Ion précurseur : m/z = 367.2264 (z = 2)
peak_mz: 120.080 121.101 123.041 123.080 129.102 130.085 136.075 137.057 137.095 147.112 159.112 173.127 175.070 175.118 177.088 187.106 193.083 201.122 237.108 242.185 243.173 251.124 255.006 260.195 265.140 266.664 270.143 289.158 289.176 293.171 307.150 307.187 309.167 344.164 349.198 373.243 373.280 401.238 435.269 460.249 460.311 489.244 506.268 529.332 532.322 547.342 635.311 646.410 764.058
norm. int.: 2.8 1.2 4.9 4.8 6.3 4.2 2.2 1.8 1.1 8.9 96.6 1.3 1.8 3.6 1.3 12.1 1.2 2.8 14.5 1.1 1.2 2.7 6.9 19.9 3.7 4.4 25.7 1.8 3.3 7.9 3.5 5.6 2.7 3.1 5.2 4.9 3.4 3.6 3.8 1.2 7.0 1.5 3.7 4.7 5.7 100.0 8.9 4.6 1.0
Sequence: SVSSLIK
Probability correct: 0.50
Alternative assignments: SVSSLLK, probability 0.50
Mass alone cannot separate the I and L versions.
Neutral mass: 732.438 Da
What each peak is for the first candidate: {"547.342": "y5+", "159.112": "a2+", "260.195": "y2+", "187.106": "b2+", "147.112": "y1+", "460.311": "y4+", "129.102": "y1-H2O+", "529.332": "y5-H2O+", "646.410": "y6+", "130.085": "y1-NH3+", "401.238": "int SSLI", "373.280": "y3+", "201.122": "int SL", "175.070": "int SS", "173.127": "int SL-CO", "242.185": "y2-H2O+"}

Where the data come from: Species: Arabidopsis thaliana. The sample: strain: Col-0; extract: anti-YFP co-immunoprecipitate. enzyme=trypsin. Note that the instrument was Q Exactive. Note that fragments of known charge are reported as if singly charged.